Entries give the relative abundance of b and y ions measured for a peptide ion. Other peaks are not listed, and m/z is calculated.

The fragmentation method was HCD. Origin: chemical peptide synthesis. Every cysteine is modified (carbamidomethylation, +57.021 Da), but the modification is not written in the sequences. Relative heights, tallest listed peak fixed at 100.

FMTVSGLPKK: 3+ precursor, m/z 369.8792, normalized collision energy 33
1. [147.113]=20 y1
2. [186.634]=6 y3++
3. [275.208]=17 y2
4. [279.116]=7 b2
5. [315.203]=2 y6++
6. [364.737]=1 y7++
7. [372.261]=100 y3
8. [380.164]=2 b3
9. [485.345]=4 y4
10. [542.366]=12 y5
11. [629.398]=69 y6
12. [728.466]=12 y7
13. [829.514]=8 y8

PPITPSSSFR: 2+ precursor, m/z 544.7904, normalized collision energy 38
1. [175.119]=29 y1
2. [195.113]=14 b2
3. [308.197]=15 b3
4. [340.672]=12 y6++
5. [409.245]=19 b4
6. [496.264]=18 y9++
7. [583.283]=8 y5
8. [680.336]=100 y6
9. [781.384]=64 y7
10. [894.468]=24 y8
11. [991.521]=21 y9

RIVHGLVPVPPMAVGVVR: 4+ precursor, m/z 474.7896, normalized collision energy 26
1. [175.119]=13 y1
2. [265.176]=3 y5++
3. [274.187]=3 y2
4. [282.174]=5 b5++
5. [338.716]=14 b6++
6. [356.894]=15 b10+++
7. [373.256]=3 y3
8. [388.250]=46 b7++
9. [389.245]=16 b11+++
10. [430.277]=44 y4
11. [436.777]=25 b8++
12. [463.268]=55 y9++
13. [486.311]=100 b9++
14. [529.346]=19 y5
15. [534.837]=10 b10++
16. [600.383]=31 y6
17. [648.884]=8 b12++
18. [684.403]=5 b13++
19. [731.423]=12 y7
20. [764.445]=4 y15++
21. [775.494]=24 b7
22. [828.476]=33 y8
23. [971.615]=14 b9

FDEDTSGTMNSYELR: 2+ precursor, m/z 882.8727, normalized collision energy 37
1. [175.119]=44 y1
2. [263.103]=84 b2
3. [288.203]=75 y2
4. [392.145]=11 b3
5. [417.246]=16 y3
6. [507.172]=10 b4
7. [580.309]=17 y4
8. [667.341]=32 y5
9. [781.384]=41 y6
10. [912.424]=54 y7
11. [1013.472]=40 y8
12. [1070.494]=100 y9
13. [1157.526]=98 y10
14. [1258.573]=52 y11
15. [1373.600]=30 y12
16. [1502.643]=10 y13

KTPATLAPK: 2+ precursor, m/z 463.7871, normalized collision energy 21
1. [147.113]=3 y1
2. [230.150]=31 b2
3. [244.166]=4 y2
4. [349.216]=16 y7++
5. [697.424]=100 y7
6. [798.472]=37 y8

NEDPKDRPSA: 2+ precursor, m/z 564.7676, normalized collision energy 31
1. [244.093]=28 b2
2. [274.140]=4 y3
3. [359.120]=18 b3
4. [385.711]=100 y7++
5. [430.241]=11 y4
6. [443.225]=11 y8++
7. [507.746]=6 y9++
8. [545.268]=22 y5
9. [673.363]=12 y6
10. [770.416]=99 y7
11. [885.442]=21 y8

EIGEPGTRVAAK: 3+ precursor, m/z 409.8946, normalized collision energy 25
1. [147.113]=2 y1
2. [218.150]=1 y2
3. [243.134]=1 b2
4. [272.682]=1 y5++
5. [289.187]=1 y3
6. [300.155]=1 b3
7. [323.206]=1 y6++
8. [351.716]=2 y7++
9. [388.255]=1 y4
10. [400.243]=100 y8++
11. [464.764]=1 y9++
12. [493.275]=33 y10++
13. [544.357]=1 y5
14. [549.817]=1 y11++
15. [645.404]=1 y6
16. [702.426]=2 y7
17. [799.478]=4 y8

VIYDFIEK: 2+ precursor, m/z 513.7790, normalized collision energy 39
1. [147.113]=46 y1
2. [213.160]=37 b2
3. [276.155]=100 y2
4. [389.239]=50 y3
5. [407.703]=1 y6++
6. [491.250]=1 b4
7. [536.308]=47 y4
8. [651.335]=25 y5
9. [814.398]=67 y6
10. [927.482]=11 y7

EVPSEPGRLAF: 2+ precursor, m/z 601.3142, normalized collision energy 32
1. [166.086]=7 y1
2. [229.118]=6 b2
3. [237.123]=2 y2
4. [330.695]=3 y6++
5. [487.259]=57 y9++
6. [563.330]=2 y5
7. [660.383]=100 y6
8. [789.425]=24 y7
9. [876.457]=48 y8
10. [973.510]=47 y9

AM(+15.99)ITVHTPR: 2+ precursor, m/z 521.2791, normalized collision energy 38
1. [175.119]=21 y1
2. [219.080]=56 b2
3. [255.643]=15 y4++
4. [272.172]=33 y2
5. [305.177]=5 y5++
6. [332.164]=6 b3
7. [355.701]=8 y6++
8. [373.219]=25 y3
9. [412.243]=7 y7++
10. [433.212]=4 b4
11. [485.761]=3 y8++
12. [510.278]=60 y4
13. [609.347]=43 y5
14. [669.339]=1 b6
15. [710.394]=100 y6
16. [823.478]=73 y7

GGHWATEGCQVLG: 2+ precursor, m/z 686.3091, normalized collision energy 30
1. [189.123]=70 y2
2. [252.109]=16 b3
3. [288.192]=6 y3
4. [398.672]=13 b8++
5. [438.188]=17 b4
6. [478.688]=47 b9++
7. [509.226]=34 b5
8. [542.717]=100 b10++
9. [592.251]=67 b11++
10. [610.273]=18 b6
11. [739.316]=42 b7
12. [796.337]=27 b8
13. [956.368]=46 b9
14. [1084.427]=90 b10
15. [1183.495]=63 b11